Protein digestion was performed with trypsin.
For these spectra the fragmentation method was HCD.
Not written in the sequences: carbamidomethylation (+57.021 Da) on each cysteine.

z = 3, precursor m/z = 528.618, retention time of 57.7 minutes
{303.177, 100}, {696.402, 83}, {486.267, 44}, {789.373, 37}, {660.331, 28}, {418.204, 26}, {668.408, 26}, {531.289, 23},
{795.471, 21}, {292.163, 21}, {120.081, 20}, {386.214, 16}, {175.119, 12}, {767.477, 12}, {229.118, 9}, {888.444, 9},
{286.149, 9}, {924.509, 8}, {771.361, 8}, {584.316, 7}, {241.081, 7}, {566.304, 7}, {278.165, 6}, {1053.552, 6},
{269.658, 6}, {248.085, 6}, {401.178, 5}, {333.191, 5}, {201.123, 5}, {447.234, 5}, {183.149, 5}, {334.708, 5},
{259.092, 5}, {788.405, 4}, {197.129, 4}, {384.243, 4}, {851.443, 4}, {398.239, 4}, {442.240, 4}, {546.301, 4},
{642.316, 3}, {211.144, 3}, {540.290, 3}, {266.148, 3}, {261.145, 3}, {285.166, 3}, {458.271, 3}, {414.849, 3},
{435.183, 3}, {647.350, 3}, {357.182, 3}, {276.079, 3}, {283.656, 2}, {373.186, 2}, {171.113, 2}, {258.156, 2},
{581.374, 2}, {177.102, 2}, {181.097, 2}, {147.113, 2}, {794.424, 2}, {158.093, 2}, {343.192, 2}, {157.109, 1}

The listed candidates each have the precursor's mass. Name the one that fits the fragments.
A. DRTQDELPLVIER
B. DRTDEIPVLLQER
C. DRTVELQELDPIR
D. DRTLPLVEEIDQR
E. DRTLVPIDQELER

D = DRTLPLVEEIDQR.

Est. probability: 0.99
Explained peaks: 157.109 = y1-H2O | 158.093 = y1-NH3 | 175.119 = y1 | 183.149 = internal LP-CO | 201.123 = internal VE-CO | 211.144 = internal LP | 229.118 = internal VE | 241.081 = internal EE-H2O | 258.156 = internal RT | 259.092 = internal EE | 266.148 = y4++ | 285.166 = y2-H2O | 286.149 = y2-NH3 | 292.163 = b5++ | 303.177 = y2 | 373.186 = b3 | 398.239 = b7++ | 401.178 = y3-NH3 | 418.204 = y3 | 458.271 = a4 | 486.267 = b4 | 531.289 = y4 | 642.316 = y5-H2O | 660.331 = y5 | 668.408 = a6 | 696.402 = b6 | 767.477 = a7 | 771.361 = y6-H2O | 789.373 = y6 | 795.471 = b7 | 888.444 = y7 | 924.509 = b8 | 1053.552 = b9